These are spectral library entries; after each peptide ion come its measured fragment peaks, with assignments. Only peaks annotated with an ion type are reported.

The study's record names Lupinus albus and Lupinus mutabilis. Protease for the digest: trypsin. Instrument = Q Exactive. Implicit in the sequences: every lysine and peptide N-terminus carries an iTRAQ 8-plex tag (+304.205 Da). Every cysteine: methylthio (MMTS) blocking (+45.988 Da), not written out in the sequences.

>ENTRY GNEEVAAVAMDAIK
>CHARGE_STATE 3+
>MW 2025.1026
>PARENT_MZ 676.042
mass/charge | Relative | Annotation
451.315 | 100 | y1
975.503 | 45 | b7
734.361 | 28 | b4
904.467 | 23 | b6
833.429 | 20 | b5
750.466 | 19 | y4
305.212 | 17 | intact tag
881.508 | 14 | y5
Estimated probability: 99%

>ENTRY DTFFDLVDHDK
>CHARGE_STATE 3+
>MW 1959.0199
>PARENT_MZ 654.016
mass/charge | Relative | Annotation
451.318 | 100 | y1
930.450 | 51 | b5
305.213 | 27 | intact tag
818.435 | 23 | y4
352.203 | 23 | y3++
420.240 | 21 | b1
668.356 | 17 | b3
409.716 | 17 | y4++
1043.535 | 16 | b6
703.404 | 15 | y3
1257.631 | 15 | b8
Estimated probability: 99%

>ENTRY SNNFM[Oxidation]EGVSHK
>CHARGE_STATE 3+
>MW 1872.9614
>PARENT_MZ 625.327
mass/charge | Relative | Annotation
603.994 | 100 | precursor-CH4SO+++
451.318 | 92 | y1
620.329 | 73 | b3
675.409 | 50 | y3
294.694 | 38 | y2++
338.210 | 37 | y3++
767.400 | 35 | b4
305.213 | 32 | intact tag
588.381 | 31 | y2
619.323 | 28 | precursor-H2O+++
1100.505 | 23 | b7
739.402 | 20 | a4
506.287 | 19 | b2
1036.497 | 16 | b7-CH4SO
416.253 | 14 | y5++
831.500 | 14 | y5
Estimated probability: 99%

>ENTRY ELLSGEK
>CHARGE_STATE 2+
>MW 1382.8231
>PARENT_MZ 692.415
mass/charge | Relative | Annotation
434.255 | 100 | b1
451.316 | 87 | y1
547.340 | 60 | b2
305.212 | 45 | intact tag
724.414 | 39 | y4
950.574 | 31 | y6
933.514 | 29 | b6
837.499 | 23 | y5
637.382 | 20 | y3
Estimated probability: 90%

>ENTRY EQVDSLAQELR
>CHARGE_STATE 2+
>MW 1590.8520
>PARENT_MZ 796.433
mass/charge | Relative | Annotation
1287.656 | 100 | b9-NH3
816.460 | 57 | y7
434.254 | 48 | b1
1158.615 | 43 | y10
288.205 | 33 | y2
776.407 | 28 | b4
787.425 | 27 | precursor-H2O++
175.121 | 24 | y1
931.486 | 23 | y8
562.313 | 21 | b2
1030.556 | 20 | y9
661.377 | 12 | b3
616.346 | 11 | y5
1304.658 | 11 | b9
1047.559 | 10 | b7
863.435 | 10 | b5
305.211 | 9 | intact tag
158.095 | 8 | y1-NH3
258.110 | 8 | int. QE
976.522 | 8 | b6
Estimated probability: 99%